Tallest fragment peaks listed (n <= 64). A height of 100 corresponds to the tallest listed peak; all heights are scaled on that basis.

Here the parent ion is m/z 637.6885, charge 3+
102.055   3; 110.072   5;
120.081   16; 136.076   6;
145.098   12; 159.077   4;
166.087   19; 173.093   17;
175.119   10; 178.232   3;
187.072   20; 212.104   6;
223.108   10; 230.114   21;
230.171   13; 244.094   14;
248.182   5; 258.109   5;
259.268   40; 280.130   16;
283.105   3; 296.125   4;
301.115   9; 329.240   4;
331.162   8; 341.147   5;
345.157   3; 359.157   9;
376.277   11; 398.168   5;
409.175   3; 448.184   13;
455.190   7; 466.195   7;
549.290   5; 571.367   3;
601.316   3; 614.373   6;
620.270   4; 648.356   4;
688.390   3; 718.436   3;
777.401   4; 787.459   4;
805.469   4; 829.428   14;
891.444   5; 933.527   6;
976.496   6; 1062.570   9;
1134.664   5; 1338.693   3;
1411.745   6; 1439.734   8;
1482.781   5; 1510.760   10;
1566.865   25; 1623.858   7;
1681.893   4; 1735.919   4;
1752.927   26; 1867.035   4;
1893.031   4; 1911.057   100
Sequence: none found

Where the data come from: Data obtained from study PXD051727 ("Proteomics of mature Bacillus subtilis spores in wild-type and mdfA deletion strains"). Species: Bacillus subtilis PY79. The sample: strain: PY79; material: mature spores; extract: high pH reversed-phase peptide fraction; fraction: 5. The protein sample was treated with trypsin for digestion. Analysis was carried out on Orbitrap Fusion.